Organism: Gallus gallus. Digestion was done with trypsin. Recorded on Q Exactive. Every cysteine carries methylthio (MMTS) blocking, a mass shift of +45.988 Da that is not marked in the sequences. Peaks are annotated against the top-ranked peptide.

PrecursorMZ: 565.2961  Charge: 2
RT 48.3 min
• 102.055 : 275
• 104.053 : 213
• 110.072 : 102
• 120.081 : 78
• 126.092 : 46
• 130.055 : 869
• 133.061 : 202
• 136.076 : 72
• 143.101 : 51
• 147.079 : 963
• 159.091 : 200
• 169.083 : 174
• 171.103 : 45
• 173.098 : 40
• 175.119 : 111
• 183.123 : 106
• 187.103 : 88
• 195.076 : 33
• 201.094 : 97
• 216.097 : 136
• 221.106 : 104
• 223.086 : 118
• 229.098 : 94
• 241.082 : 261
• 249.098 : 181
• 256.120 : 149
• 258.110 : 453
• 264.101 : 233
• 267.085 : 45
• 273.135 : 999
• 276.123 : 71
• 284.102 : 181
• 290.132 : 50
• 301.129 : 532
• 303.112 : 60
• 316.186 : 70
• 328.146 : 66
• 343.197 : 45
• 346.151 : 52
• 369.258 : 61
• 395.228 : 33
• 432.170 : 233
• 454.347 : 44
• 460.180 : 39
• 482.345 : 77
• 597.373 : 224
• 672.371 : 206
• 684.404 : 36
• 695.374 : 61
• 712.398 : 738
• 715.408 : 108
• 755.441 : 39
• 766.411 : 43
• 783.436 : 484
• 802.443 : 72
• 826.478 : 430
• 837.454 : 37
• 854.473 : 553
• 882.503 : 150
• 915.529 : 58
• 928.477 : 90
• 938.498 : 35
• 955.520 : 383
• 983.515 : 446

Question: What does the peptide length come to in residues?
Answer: The peptide has 10 residues.

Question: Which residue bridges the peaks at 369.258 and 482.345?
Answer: The gap comes to 113.087. The residue that fits is leucine or isoleucine (L/I), residue mass 113.084.

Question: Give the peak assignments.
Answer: y_1 (147.079), b_3 (369.258), b_4 (482.345), b_5 (597.373), b_6 (712.398), b_7 (783.436), b_8 (854.473), b_9 (983.515), y_2-H2O (258.110), b_6-NH3 (695.374), b_7-NH3 (766.411), b_8-NH3 (837.454), a_4 (454.347), a_6 (684.404), a_7 (755.441), a_8 (826.478), a_9 (955.520), imm(E) (102.055)

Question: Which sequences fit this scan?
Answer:
1) RVLIDDAAEQ (very high)

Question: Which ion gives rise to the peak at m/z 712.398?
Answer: That's b_6 at m/z 712.398, in other words the first 6 residues (RVLIDD), charge 1+.

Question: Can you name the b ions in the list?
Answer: b3, b4, b5, b6, b7, b8 and b9.